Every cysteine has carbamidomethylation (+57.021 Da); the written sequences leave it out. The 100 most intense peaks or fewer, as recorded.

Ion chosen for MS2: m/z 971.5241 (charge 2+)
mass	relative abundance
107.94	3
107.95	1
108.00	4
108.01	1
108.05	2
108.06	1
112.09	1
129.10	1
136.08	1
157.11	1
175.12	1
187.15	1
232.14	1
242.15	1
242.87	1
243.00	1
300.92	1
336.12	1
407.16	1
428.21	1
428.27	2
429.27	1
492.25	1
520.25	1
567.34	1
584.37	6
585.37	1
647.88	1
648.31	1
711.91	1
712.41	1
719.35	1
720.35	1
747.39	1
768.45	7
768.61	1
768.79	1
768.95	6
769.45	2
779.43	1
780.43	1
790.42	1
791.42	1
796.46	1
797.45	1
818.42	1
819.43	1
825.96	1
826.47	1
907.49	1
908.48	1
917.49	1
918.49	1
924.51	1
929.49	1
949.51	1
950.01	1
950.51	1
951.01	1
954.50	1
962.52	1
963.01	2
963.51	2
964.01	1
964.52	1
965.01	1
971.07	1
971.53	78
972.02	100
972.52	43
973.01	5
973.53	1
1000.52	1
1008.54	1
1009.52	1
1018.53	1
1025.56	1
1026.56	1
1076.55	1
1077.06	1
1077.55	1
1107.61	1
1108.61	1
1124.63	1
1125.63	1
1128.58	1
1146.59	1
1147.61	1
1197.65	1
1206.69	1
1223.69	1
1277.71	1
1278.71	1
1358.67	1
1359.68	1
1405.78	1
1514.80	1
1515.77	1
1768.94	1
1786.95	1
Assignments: 175.12 -> y1 +R | 232.14 -> y2 +G | 428.27 -> y4 +PV | 584.37 -> y5 +R | 796.46 -> y7 +PD | 924.51 -> y8 +Q | 1025.56 -> y9 +T | 1124.63 -> y10 +V | 1223.69 -> y11 +V | 647.88 -> y12++ +A | 711.91 -> y13++ +Q | 768.45 -> y14++ +I | 825.96 -> y15++ +D | 907.49 -> y16++ +Y | 407.16 -> b4 | 520.25 -> b5 +I | 648.31 -> b6 +Q | 719.35 -> b7 +A | 818.42 -> b8 +V | 917.49 -> b9 +V | 1018.53 -> b10 +T | 1146.59 -> b11 +Q | 1358.67 -> b13 +PD | 1514.80 -> b14 +R | 157.11 -> y1-H2O | 567.34 -> y5-NH3 | 779.43 -> y7-NH3 | 1008.54 -> y9-NH3 | 1107.61 -> y10-NH3 | 1206.69 -> y11-NH3 | 1277.71 -> y12-NH3 | 1405.78 -> y13-NH3 | 1000.52 -> b10-H2O | 1128.58 -> b11-H2O | 492.25 -> a5 | 790.42 -> a8 | 962.52 -> parent-H2O++ | 963.01 -> parent-NH3++ | 971.53 -> parent++ | 242.15 -> int. IQ | 336.12 -> int. GYD | 112.09 -> imm(R-NH3) | 136.08 -> imm(Y) | 429.27 -> y4 M+1 | 585.37 -> y5 M+1 | 712.41 -> y13++ M+1 | 720.35 -> b7 M+1 | 768.95 -> y14++ M+1 | 769.45 -> y14++ M+2 | 780.43 -> y7-NH3 M+1 | 791.42 -> a8 M+1 | 819.43 -> b8 M+1 | 826.47 -> y15++ M+1 | 918.49 -> b9 M+1 | 963.51 -> parent-NH3++ M+1 | 972.02 -> parent++ M+1 | 972.52 -> parent++ M+2 | 1026.56 -> y9 M+1 | 1108.61 -> y10-NH3 M+1 | 1125.63 -> y10 M+1 | 1278.71 -> y12-NH3 M+1 | 1359.68 -> b13 M+1
Match: AGYDIQAVVTQPDRPVGR [almost certain]
Elemental formula: C84H136N26O27; Calculated mass: 1941.0068 Da; Bonds covered: 14 of 17; From protein: Methionyl-tRNA formyltransferase (fmt, A0AAW9KB52); Location: 23-40; Neutral mass: 1941.034 Da

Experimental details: Conditions of this sample: material: bacterial cells; medium: meat simulation medium; time: exponential growth phase. Digestion of the proteins employed trypsin. Which instrument and fragmentation? Q Exactive HF-X and HCD.